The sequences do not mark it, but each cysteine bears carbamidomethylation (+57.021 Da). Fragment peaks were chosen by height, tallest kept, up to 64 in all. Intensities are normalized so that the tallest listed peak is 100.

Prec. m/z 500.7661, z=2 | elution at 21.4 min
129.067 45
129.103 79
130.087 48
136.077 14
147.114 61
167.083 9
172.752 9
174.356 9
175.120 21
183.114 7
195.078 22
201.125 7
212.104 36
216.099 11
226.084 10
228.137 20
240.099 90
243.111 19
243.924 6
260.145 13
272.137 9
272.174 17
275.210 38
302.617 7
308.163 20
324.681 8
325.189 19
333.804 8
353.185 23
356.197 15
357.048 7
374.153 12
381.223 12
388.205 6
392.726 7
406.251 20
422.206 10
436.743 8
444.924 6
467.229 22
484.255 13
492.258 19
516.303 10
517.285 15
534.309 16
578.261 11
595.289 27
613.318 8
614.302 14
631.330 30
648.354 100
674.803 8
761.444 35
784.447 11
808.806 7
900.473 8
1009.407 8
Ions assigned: 147.114 -> y1 +K, 275.210 -> y2 +K, 406.251 -> y3 +M, 534.309 -> y4 +Q, 648.354 -> y5 +N, 324.681 -> y5++, 761.444 -> y6 +L, 381.223 -> y6++, 240.099 -> b2 +[-17.0265]-QQ, 353.185 -> b3 +L, 467.229 -> b4 +N, 595.289 -> b5 +Q, 129.103 -> y1-H2O, 130.087 -> y1-NH3, 516.303 -> y4-H2O, 517.285 -> y4-NH3, 631.330 -> y5-NH3, 436.743 -> y7-NH3++, 578.261 -> b5-NH3, 212.104 -> a2, 325.189 -> a3, 492.258 -> precursor-NH3++, 228.137 -> internal LN, 243.111 -> internal NQ, 260.145 -> internal MK, 356.197 -> internal QLN, 374.153 -> internal NQM, 388.205 -> internal QMK, 484.255 -> internal QLNQ
Leading candidate: [-17.0265]-QQLNQMKK (99%)
Chemical formula: C42H73N13O13S | Monoisotopic mass: 999.5172 Da | Precursor mass error: +0.5 ppm | Explained intensity: 72% | Bonds covered: 6 of 7 | Protein: Protein enabled (LOC113505047, A0A7E5WRE6) | Measured neutral mass: 999.518 Da

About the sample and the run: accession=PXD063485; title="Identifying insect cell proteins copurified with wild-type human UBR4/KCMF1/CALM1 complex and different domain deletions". The sample derives from Trichoplusia ni. Conditions of this sample: strain: High Five cells; material: purified recombinant human UBR4/KCMF1/CALM1 complex with copurified insect proteins; extract: HisTrap affinity and size-exclusion purification. The digesting enzyme was trypsin. Data were collected with HCD fragmentation on Orbitrap Exploris 480.